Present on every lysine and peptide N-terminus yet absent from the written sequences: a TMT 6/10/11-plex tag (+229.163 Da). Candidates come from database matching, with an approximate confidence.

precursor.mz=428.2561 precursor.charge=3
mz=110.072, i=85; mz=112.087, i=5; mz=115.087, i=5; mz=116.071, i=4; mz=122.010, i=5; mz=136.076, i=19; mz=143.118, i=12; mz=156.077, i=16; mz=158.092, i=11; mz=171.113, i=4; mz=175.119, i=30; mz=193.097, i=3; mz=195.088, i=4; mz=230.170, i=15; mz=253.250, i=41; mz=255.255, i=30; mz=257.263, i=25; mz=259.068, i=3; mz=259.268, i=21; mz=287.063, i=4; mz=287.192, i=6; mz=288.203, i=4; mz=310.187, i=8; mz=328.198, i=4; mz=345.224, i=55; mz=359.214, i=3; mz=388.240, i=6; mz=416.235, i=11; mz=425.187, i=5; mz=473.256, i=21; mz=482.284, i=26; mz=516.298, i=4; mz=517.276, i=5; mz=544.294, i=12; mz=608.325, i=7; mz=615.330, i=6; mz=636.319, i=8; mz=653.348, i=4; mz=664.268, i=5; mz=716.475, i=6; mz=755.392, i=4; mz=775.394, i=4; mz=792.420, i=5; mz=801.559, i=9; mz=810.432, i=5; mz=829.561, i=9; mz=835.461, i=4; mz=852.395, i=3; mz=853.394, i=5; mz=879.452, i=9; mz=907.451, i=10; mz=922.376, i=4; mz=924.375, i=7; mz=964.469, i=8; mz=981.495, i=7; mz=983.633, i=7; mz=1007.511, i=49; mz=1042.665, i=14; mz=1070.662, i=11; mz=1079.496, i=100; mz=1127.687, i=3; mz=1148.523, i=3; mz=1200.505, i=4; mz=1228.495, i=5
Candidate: EKLPGSGH
Match confidence: near certain
Modifications: only the fixed ones | Theoretical neutral mass: 1281.7447 Da | Error: +1.4 ppm | Explained intensity: 22% | Bonds covered: 6 of 7 | From protein: Dehydrin (KIW84_011009, A0A9D4YMF5) | Location: 317-324
Identified fragments: 156.077 y1 | 359.214 b1 | 716.475 b2 | 829.561 b3 | 983.633 b5 | 1070.662 b6 | 1127.687 b7 | 195.088 y2-H2O | 801.559 a3 | 1042.665 a6 | 110.072 imm. H | 230.170 cleaved tag

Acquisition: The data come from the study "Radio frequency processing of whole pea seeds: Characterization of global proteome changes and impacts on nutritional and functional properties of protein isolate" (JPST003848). The sample was obtained from Lathyrus oleraceus subsp. oleraceus. Recorded for this sample: material: seed protein isolate. The digest was prepared with trypsin. The instrument in this experiment was Q Exactive.